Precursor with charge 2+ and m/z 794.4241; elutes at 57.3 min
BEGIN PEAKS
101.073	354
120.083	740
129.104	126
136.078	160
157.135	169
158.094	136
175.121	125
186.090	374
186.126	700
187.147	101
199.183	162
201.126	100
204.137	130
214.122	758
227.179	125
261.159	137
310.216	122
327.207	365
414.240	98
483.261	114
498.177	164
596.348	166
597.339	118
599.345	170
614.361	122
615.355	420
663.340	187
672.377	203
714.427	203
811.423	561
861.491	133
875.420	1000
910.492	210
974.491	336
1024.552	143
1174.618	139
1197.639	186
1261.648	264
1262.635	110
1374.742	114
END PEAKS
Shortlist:
#1 NVLSSLVPDM(ox)PIMR | likely, 65%
#2 NVLSSLVPDMPIM(ox)R | long shot, 35%
Positional isomers that this scan does not fully resolve.
Measured neutral mass: 1586.834 Da
Fragment matches under the best match:
ion	m/z
y1+	175.121
y5+	663.340
y7+	875.420
y8+	974.491
y10+	1174.618
y11+	1261.648
y12+	1374.742
b2+	214.122
b3+	327.207
b4+	414.240
b6+	614.361
y1-NH3+	158.094
y5-CH4SO+	599.345
y7-CH4SO+	811.423
y8-CH4SO+	910.492
y11-CH4SO+	1197.639
b5-H2O+	483.261
b6-H2O+	596.348
b6-NH3+	597.339
a2+	186.126
LS internal	201.126
LVP internal	310.216

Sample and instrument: Recorded for this sample: material: bacterial cells; medium: meat simulation medium; time: exponential growth phase. Digestion: trypsin. Recorded with HCD fragmentation (instrument: Q Exactive HF-X).